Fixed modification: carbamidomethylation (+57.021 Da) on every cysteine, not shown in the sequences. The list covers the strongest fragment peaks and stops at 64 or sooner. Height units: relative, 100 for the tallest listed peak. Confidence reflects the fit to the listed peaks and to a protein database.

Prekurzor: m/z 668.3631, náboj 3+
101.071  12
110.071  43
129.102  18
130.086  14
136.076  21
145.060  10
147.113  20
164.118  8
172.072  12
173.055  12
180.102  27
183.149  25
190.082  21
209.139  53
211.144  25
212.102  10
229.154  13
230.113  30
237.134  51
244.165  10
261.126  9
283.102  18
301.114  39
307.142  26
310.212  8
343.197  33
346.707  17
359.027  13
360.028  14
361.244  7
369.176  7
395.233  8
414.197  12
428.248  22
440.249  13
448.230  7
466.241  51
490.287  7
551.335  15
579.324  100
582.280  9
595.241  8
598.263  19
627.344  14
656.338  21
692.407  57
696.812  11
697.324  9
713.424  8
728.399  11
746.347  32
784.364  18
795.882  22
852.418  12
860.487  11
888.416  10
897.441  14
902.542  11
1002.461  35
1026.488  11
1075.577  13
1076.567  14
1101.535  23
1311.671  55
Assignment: HVTQIIPLVNCTHETLK, 99%
Modifications: only the fixed ones; Elemental formula: C88H147N25O26S; Calculated monoisotopic mass: 2002.0670 Da; Share of listed intensity explained: 59%; Protein: Cilia- and flagella-associated protein 47 (CFAP47, Q6ZTR5); Observed mass: 2002.067 Da
Fragment assignments: y1 (147.113); y3 (361.244); y4 (490.287); y5 (627.344); y6 (728.399); y7 (888.416); y8 (1002.461); y9 (1101.535); y11 (1311.671); y11^2 (656.338); b2 (237.134); b4 (466.241); b5 (579.324); b6 (692.407); b6^2 (346.707); b7^2 (395.233); b8 (902.542); y1-H2O (129.102); y1-NH3 (130.086); b4-H2O (448.230); a2 (209.139); internal IP-CO (183.149); internal IP (211.144); internal TQ-H2O (212.102); internal TQ (230.113); internal PLV (310.212); internal TQI (343.197); imm(Q) (101.071); imm(H) (110.071)

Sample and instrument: Biological source: Homo sapiens. Sample conditions: material: ejaculated spermatozoa. Peptides were generated by digestion with trypsin. Fragment ions were generated by HCD.